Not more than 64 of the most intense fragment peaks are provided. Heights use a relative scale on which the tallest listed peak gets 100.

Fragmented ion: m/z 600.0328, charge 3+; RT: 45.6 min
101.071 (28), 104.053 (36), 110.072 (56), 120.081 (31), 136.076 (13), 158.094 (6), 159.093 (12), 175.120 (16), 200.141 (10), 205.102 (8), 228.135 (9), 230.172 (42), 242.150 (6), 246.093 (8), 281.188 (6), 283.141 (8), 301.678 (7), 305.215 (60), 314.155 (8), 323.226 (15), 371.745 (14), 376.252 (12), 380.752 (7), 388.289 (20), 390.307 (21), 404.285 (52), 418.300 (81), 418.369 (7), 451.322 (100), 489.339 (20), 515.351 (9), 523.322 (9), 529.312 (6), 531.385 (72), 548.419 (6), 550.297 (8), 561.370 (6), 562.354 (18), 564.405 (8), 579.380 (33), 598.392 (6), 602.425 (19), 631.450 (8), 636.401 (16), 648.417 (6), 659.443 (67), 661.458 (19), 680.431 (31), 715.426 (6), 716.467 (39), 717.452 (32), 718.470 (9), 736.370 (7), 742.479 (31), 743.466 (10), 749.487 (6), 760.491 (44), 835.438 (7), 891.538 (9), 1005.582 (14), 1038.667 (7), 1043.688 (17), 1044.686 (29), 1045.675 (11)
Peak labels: 101.071 [imm Q] | 104.053 [imm M] | 200.141 [int NL-CO] | 228.135 [int NL] | 242.150 [int LQ] | 246.093 [int MN] | 305.215 [intact tag] | 390.307 [a1] | 418.300 [b1] | 451.322 [y1] | 531.385 [b2] | 561.370 [y2-H2O] | 562.354 [y2-NH3] | 579.380 [y2] | 631.450 [a3] | 659.443 [b3] | 680.431 [y3] | 742.479 [b4-H2O] | 743.466 [b4-NH3] | 760.491 [b4] | 891.538 [b5] | 1005.582 [b6]
ID: (tmtpro)-LLQTMNLTQK(tmtpro)
How sure: 0.99
Mass error: +4.8 ppm | Share of listed intensity explained: 52% | Order not shown by the fragments: none

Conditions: Sample from Mus musculus. The digest was prepared with trypsin. The peptides were measured on Orbitrap Fusion Lumos.